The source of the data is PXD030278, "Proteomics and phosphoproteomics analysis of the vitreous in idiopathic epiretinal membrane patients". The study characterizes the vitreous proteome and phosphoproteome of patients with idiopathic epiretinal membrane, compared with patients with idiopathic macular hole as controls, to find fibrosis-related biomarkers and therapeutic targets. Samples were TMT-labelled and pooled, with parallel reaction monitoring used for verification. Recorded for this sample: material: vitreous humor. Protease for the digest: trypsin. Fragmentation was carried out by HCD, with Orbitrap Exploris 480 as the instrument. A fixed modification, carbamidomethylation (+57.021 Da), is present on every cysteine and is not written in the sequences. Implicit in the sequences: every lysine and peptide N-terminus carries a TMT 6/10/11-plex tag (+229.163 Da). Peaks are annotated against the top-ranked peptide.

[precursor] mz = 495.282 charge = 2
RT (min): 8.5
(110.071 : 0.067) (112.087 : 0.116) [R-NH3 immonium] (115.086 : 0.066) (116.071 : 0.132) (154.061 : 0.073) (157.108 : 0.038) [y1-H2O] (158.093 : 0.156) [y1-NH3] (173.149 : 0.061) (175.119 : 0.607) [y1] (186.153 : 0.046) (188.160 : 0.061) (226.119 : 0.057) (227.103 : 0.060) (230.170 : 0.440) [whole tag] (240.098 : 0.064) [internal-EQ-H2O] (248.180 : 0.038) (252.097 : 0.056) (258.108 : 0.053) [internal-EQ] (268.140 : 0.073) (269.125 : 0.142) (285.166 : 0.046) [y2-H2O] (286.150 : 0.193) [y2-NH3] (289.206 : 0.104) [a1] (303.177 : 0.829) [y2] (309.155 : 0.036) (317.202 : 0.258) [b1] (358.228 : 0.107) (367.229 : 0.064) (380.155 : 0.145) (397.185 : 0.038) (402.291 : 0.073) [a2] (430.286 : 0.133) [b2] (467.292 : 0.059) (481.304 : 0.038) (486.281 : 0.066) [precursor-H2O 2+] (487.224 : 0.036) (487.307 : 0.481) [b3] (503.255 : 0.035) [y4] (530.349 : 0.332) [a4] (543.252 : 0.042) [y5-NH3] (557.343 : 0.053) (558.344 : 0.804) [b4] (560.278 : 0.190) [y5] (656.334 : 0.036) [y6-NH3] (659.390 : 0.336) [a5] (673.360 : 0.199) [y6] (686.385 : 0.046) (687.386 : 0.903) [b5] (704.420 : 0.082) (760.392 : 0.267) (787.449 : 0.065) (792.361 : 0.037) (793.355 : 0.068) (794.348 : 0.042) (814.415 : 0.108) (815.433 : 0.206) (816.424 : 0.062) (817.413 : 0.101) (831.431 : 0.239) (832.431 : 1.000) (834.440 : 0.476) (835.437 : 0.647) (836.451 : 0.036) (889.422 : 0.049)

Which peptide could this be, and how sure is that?
SLGAEQR, almost certain, 99%